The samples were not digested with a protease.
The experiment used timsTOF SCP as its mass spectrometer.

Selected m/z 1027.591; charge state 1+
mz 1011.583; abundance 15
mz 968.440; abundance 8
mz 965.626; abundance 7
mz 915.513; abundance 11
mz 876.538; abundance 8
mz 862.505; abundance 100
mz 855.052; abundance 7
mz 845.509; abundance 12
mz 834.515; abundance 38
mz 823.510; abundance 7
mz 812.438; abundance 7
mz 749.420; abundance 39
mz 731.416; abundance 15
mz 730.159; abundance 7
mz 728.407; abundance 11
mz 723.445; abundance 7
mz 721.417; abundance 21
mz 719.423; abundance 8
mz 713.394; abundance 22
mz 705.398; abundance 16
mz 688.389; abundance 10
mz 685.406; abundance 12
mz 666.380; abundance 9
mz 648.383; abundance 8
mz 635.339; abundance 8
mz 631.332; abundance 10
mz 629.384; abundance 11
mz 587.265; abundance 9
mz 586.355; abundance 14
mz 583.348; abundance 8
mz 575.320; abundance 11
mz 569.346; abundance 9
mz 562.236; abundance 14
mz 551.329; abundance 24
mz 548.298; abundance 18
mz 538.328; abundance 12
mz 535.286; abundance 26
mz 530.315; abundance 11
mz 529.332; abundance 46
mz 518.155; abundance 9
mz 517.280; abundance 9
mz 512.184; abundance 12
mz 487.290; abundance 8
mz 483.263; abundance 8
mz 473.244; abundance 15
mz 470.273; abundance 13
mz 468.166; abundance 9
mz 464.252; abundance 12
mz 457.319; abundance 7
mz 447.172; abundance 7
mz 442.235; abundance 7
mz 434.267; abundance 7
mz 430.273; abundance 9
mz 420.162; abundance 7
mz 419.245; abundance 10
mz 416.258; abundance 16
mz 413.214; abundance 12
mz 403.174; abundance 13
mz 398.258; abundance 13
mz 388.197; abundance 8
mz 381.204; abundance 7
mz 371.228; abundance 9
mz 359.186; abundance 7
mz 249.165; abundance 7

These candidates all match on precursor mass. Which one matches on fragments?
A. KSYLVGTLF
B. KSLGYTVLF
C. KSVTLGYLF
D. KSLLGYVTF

Which one? C, KSVTLGYLF. Matched b and y ions by option: 4 for A, 3 for B, 8 for C and 2 for D.

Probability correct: 0.99
Marked peaks:
* 862.505 = b8
* 529.332 = b5
* 749.420 = b7
* 834.515 = a8
* 713.394 = y6
* 721.417 = a7
* 416.258 = b4
* 731.416 = b7-H2O
* 586.355 = b6
* 569.346 = b6-NH3
* 371.228 = internal-VTLG
* 812.438 = y7
* 442.235 = y3